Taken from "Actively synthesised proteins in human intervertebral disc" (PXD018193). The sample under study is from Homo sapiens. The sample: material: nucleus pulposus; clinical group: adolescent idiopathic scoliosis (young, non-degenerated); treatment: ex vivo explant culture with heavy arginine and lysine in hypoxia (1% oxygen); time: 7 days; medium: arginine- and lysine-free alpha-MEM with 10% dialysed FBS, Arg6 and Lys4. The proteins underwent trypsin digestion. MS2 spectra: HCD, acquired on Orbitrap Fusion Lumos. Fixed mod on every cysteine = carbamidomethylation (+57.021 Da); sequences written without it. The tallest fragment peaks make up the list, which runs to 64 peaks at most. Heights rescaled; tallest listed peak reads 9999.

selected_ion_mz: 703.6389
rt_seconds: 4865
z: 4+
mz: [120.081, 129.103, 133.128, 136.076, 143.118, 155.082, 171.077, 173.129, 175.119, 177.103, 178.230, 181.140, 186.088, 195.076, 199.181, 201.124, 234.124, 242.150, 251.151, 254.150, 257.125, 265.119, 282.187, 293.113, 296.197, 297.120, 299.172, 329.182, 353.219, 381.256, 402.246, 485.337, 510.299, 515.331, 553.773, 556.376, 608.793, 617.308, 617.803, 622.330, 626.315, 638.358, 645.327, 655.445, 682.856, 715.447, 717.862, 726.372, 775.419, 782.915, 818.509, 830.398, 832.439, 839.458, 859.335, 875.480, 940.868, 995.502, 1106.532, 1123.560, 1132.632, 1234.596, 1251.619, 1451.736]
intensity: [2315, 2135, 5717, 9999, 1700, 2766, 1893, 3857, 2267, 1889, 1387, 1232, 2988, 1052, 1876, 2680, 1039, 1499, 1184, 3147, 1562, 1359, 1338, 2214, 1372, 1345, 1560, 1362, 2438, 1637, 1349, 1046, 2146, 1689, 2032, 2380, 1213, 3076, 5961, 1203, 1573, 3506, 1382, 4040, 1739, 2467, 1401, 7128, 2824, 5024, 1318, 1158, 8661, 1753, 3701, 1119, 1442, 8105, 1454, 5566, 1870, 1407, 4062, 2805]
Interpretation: GLK[Label:13C(6)]PGVVYEGQLISIQQYGHQEVTR[Label:13C(6)] (99%)
Mods: a heavy SILAC label on K3 and a heavy SILAC label on R25 | Formula: C113[13C]12H199N35O38 | Precursor error: +5.2 ppm | Explained intensity: 70% | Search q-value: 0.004 | From protein: Fibronectin (FN1, P02751) | Species: Homo sapiens | Order not fixed by the main ion series: G1-Q11
Annotation: 136.076 [imm Y], 143.118 [a2], 155.082 [PG internal], 173.129 [IS-CO internal], 181.140 [y1], 186.088 [GQ internal], 201.124 [IS internal], 242.150 [QL internal], 254.150 [PGV internal], 257.125 [QQ internal], 265.119 [YE-CO internal], 282.187 [y2], 293.113 [YE internal], 299.172 [GQL internal], 329.182 [SIQ internal], 353.219 [PGVV internal], 381.256 [y3], 402.246 [b8-NH3(2+)], 510.299 [y4], 553.773 [y9-NH3(2+)], 617.308 [y10-H2O(2+)], 617.803 [y10-NH3(2+)], 626.315 [y10(2+)], 638.358 [y5], 645.327 [PGVVYE internal], 682.856 [y11(2+)], 717.862 [y12-NH3(2+)], 726.372 [y12(2+)], 775.419 [y6], 782.915 [y13(2+)], 832.439 [y7], 839.458 [y14(2+)], 995.502 [y8], 1106.532 [y9-NH3], 1123.560 [y9], 1234.596 [y10-NH3], 1251.619 [y10], 1451.736 [y12]